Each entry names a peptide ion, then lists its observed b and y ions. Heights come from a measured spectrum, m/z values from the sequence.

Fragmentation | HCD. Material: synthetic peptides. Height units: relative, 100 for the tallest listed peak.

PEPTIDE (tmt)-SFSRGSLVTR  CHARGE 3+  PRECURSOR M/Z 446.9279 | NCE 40
#1 picco 175.119: 100 y(1)
#2 picco 276.167: 25 y(2)
#3 picco 317.202: 38 b(1)
#4 picco 354.206: 12 b(4)(2+)
#5 picco 375.235: 37 y(3)
#6 picco 382.716: 7 b(5)(2+)
#7 picco 394.741: 3 y(7)(2+)
#8 picco 426.232: 30 b(6)(2+)
#9 picco 438.257: 6 y(8)(2+)
#10 picco 464.271: 37 b(2)
#11 picco 482.774: 33 b(7)(2+)
#12 picco 488.319: 22 y(4)
#13 picco 511.791: 8 y(9)(2+)
#14 picco 532.309: 11 b(8)(2+)
#15 picco 551.303: 22 b(3)
#16 picco 575.351: 18 y(5)
#17 picco 582.832: 11 b(9)(2+)
#18 picco 632.373: 57 y(6)
#19 picco 707.404: 2 b(4)
#20 picco 764.425: 2 b(5)
#21 picco 851.457: 3 b(6)
#22 picco 964.541: 7 b(7)

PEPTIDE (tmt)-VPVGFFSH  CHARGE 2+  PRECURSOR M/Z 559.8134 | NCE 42
#1 picco 156.077: 100 y(1)
#2 picco 243.109: 35 y(2)
#3 picco 329.239: 78 b(1)
#4 picco 390.177: 5 y(3)
#5 picco 426.291: 5 b(2)
#6 picco 525.360: 8 b(3)
#7 picco 582.381: 42 b(4)
#8 picco 594.267: 3 y(5)
#9 picco 729.450: 22 b(5)
#10 picco 790.388: 3 y(7)
#11 picco 876.518: 4 b(6)
#12 picco 963.550: 2 b(7)

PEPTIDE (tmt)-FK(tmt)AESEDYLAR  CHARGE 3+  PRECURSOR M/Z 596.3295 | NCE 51
#1 picco 175.119: 100 y(1)
#2 picco 246.156: 16 y(2)
#3 picco 359.240: 8 y(3)
#4 picco 367.752: 7 b(2)(2+)
#5 picco 377.239: 24 b(1)
#6 picco 403.270: 6 b(3)(2+)
#7 picco 467.792: 19 b(4)(2+)
#8 picco 511.308: 6 b(5)(2+)
#9 picco 522.303: 58 y(4)
#10 picco 575.829: 6 b(6)(2+)
#11 picco 633.343: 20 b(7)(2+)
#12 picco 637.330: 8 y(5)
#13 picco 734.497: 2 b(2)
#14 picco 766.373: 2 y(6)
#15 picco 853.405: 7 y(7)
#16 picco 934.576: 2 b(4)
#17 picco 982.448: 2 y(8)
#18 picco 1053.485: 3 y(9)
#19 picco 1265.678: 2 b(7)

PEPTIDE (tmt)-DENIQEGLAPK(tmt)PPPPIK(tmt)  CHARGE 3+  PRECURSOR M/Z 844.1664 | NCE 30
#1 picco 342.236: 7 y(4)(2+)
#2 picco 345.197: 4 b(1)
#3 picco 376.276: 8 y(1)
#4 picco 390.763: 7 y(5)(2+)
#5 picco 439.289: 25 y(6)(2+)
#6 picco 474.240: 4 b(2)
#7 picco 586.413: 6 y(3)
#8 picco 588.283: 4 b(3)
#9 picco 617.918: 2 y(7)(2+)
#10 picco 666.444: 55 y(8)(2+)
#11 picco 683.465: 21 y(4)
#12 picco 701.367: 7 b(4)
#13 picco 701.963: 15 y(9)(2+)
#14 picco 780.518: 19 y(5)
#15 picco 787.016: 7 y(11)(2+)
#16 picco 827.464: 100 b(11)(2+)
#17 picco 829.425: 5 b(5)
#18 picco 851.537: 3 y(12)(2+)
#19 picco 875.991: 6 b(12)(2+)
#20 picco 877.571: 54 y(6)
#21 picco 915.566: 3 y(13)(2+)
#22 picco 924.517: 1 b(13)(2+)
#23 picco 958.468: 6 b(6)
#24 picco 1015.489: 6 b(7)
#25 picco 1029.130: 1 y(15)(2+)
#26 picco 1078.112: 2 b(16)(2+)
#27 picco 1093.651: 1 y(16)(2+)
#28 picco 1128.573: 9 b(8)
#29 picco 1199.611: 18 b(9)
#30 picco 1331.881: 3 y(8)
#31 picco 1653.921: 4 b(11)

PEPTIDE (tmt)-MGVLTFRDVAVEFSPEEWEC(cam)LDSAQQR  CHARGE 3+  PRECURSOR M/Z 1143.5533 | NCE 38
#1 picco 175.119: 28 y(1)
#2 picco 303.178: 6 y(2)
#3 picco 361.211: 18 b(1)
#4 picco 418.232: 13 b(2)
#5 picco 431.236: 6 y(3)
#6 picco 502.273: 7 y(4)
#7 picco 517.301: 17 b(3)
#8 picco 517.805: 8 b(7)(2+)
#9 picco 575.318: 28 b(8)(2+)
#10 picco 589.305: 100 y(5)
#11 picco 624.852: 8 b(9)(2+)
#12 picco 630.385: 18 b(4)
#13 picco 660.371: 19 b(10)(2+)
#14 picco 704.332: 19 y(6)
#15 picco 709.905: 16 b(11)(2+)
#16 picco 731.432: 13 b(5)
#17 picco 774.426: 52 b(12)(2+)
#18 picco 817.416: 13 y(7)
#19 picco 824.357: 5 y(13)(2+)
#20 picco 847.961: 18 b(13)(2+)
#21 picco 878.501: 10 b(6)
#22 picco 891.477: 29 b(14)(2+)
#23 picco 977.447: 28 y(8)
#24 picco 1004.524: 12 b(16)(2+)
#25 picco 1069.046: 16 b(17)(2+)
#26 picco 1106.490: 16 y(9)
#27 picco 1149.629: 4 b(8)
#28 picco 1292.569: 17 y(10)
#29 picco 1418.803: 4 b(11)
#30 picco 1547.845: 8 b(12)
#31 picco 1647.707: 5 y(13)

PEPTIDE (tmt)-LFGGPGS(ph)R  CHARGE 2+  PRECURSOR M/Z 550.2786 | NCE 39
#1 picco 175.119: 38 y(1)
#2 picco 343.254: 75 b(1)
#3 picco 490.323: 26 b(2)
#4 picco 547.344: 29 b(3)
#5 picco 604.366: 100 b(4)
#6 picco 701.418: 3 b(5)
#7 picco 758.440: 9 b(6)

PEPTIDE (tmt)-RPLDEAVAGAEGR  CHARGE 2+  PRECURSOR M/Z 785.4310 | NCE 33
#1 picco 175.119: 25 y(1)
#2 picco 232.140: 49 y(2)
#3 picco 386.271: 69 b(1)
#4 picco 569.825: 6 b(9)(2+)
#5 picco 605.343: 14 b(10)(2+)
#6 picco 669.864: 12 b(11)(2+)
#7 picco 698.375: 5 b(12)(2+)
#8 picco 711.435: 76 b(4)
#9 picco 730.384: 23 y(8)
#10 picco 840.478: 7 b(5)
#11 picco 859.427: 90 y(9)
#12 picco 1184.591: 100 y(12)
#13 picco 1209.679: 6 b(10)
#14 picco 1338.721: 23 b(11)
#15 picco 1395.743: 14 b(12)

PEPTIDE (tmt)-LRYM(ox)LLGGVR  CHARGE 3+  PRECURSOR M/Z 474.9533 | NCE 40
#1 picco 175.119: 85 y(1)
#2 picco 250.181: 43 b(2)(2+)
#3 picco 251.161: 1 y(5)(2+)
#4 picco 274.187: 3 y(2)
#5 picco 331.209: 12 y(3)
#6 picco 331.713: 6 b(3)(2+)
#7 picco 343.254: 19 b(1)
#8 picco 388.230: 100 y(4)
#9 picco 405.231: 4 b(4)(2+)
#10 picco 461.773: 4 b(5)(2+)
#11 picco 499.355: 3 b(2)
#12 picco 501.314: 74 y(5)
#13 picco 518.315: 2 b(6)(2+)
#14 picco 546.826: 7 b(7)(2+)
#15 picco 575.336: 9 b(8)(2+)
#16 picco 614.398: 33 y(6)
#17 picco 624.870: 1 b(9)(2+)
#18 picco 662.419: 2 b(3)
#19 picco 761.434: 1 y(7)
#20 picco 1149.665: 1 b(8)

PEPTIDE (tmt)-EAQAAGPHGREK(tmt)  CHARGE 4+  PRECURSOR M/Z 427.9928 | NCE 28
#1 picco 285.838: 6 y(5)(3+)
#2 picco 318.189: 12 y(6)(3+)
#3 picco 331.213: 2 y(3)(2+)
#4 picco 337.196: 17 y(7)(3+)
#5 picco 359.213: 13 b(1)
#6 picco 359.724: 13 y(4)(2+)
#7 picco 360.875: 10 y(8)(3+)
#8 picco 376.276: 7 y(1)
#9 picco 384.554: 2 y(9)(3+)
#10 picco 428.254: 66 y(5)(2+)
#11 picco 430.250: 33 b(2)
#12 picco 476.780: 44 y(6)(2+)
#13 picco 505.291: 100 y(7)(2+)
#14 picco 540.809: 73 y(8)(2+)
#15 picco 558.308: 53 b(3)
#16 picco 576.328: 45 y(9)(2+)
#17 picco 629.346: 33 b(4)
#18 picco 700.383: 4 b(5)
#19 picco 718.441: 1 y(4)
#20 picco 757.404: 4 b(6)
#21 picco 854.457: 2 b(7)

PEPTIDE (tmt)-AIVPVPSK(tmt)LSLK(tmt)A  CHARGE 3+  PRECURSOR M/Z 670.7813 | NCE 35
#1 picco 301.207: 38 b(1)
#2 picco 414.291: 66 b(2)
#3 picco 447.313: 10 y(2)
#4 picco 513.360: 93 b(3)
#5 picco 559.389: 6 y(6)(2+)
#6 picco 560.397: 7 y(3)
#7 picco 610.413: 3 b(4)
#8 picco 625.915: 13 b(8)(2+)
#9 picco 647.429: 33 y(4)
#10 picco 651.431: 100 y(8)(2+)
#11 picco 682.458: 12 b(9)(2+)
#12 picco 700.966: 4 y(9)(2+)
#13 picco 709.481: 21 b(5)
#14 picco 725.974: 7 b(10)(2+)
#15 picco 749.492: 88 y(10)(2+)
#16 picco 760.513: 9 y(5)
#17 picco 782.516: 4 b(11)(2+)
#18 picco 799.026: 23 y(11)(2+)
#19 picco 855.568: 9 y(12)(2+)
#20 picco 1204.803: 2 y(7)
#21 picco 1301.856: 9 y(8)
#22 picco 1497.977: 6 y(10)

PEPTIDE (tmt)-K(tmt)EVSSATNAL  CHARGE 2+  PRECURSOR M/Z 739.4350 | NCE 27
#1 picco 203.139: 1 y(2)
#2 picco 317.182: 3 y(3)
#3 picco 418.230: 2 y(4)
#4 picco 495.305: 3 b(5)(2+)
#5 picco 530.824: 9 b(6)(2+)
#6 picco 581.348: 16 b(7)(2+)
#7 picco 587.428: 2 b(1)
#8 picco 638.369: 56 b(8)(2+)
#9 picco 673.888: 100 b(9)(2+)
#10 picco 716.471: 2 b(2)
#11 picco 815.539: 3 b(3)
#12 picco 902.571: 2 b(4)
#13 picco 989.603: 1 b(5)
#14 picco 1060.640: 3 b(6)
#15 picco 1161.688: 3 b(7)

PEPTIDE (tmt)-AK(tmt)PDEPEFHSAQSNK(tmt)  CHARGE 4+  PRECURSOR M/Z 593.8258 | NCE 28
#1 picco 329.736: 12 b(2)(2+)
#2 picco 353.208: 7 y(4)(2+)
#3 picco 376.276: 11 y(1)
#4 picco 432.243: 4 y(6)(2+)
#5 picco 435.776: 52 b(4)(2+)
#6 picco 490.319: 25 y(2)
#7 picco 500.297: 31 b(5)(2+)
#8 picco 503.942: 54 b(9)(3+)
#9 picco 532.952: 79 b(10)(3+)
#10 picco 556.631: 41 b(11)(3+)
#11 picco 574.307: 46 y(8)(2+)
#12 picco 577.351: 76 y(3)
#13 picco 599.318: 92 b(12)(3+)
#14 picco 613.345: 100 b(7)(2+)
#15 picco 628.328: 19 b(13)(3+)
#16 picco 666.342: 5 b(14)(3+)
#17 picco 686.879: 68 b(8)(2+)
#18 picco 705.409: 47 y(4)
#19 picco 751.875: 10 y(11)(2+)
#20 picco 755.409: 21 b(9)(2+)
#21 picco 776.446: 35 y(5)
#22 picco 798.925: 6 b(10)(2+)
#23 picco 834.443: 4 b(11)(2+)
#24 picco 857.915: 4 y(13)(2+)
#25 picco 863.478: 37 y(6)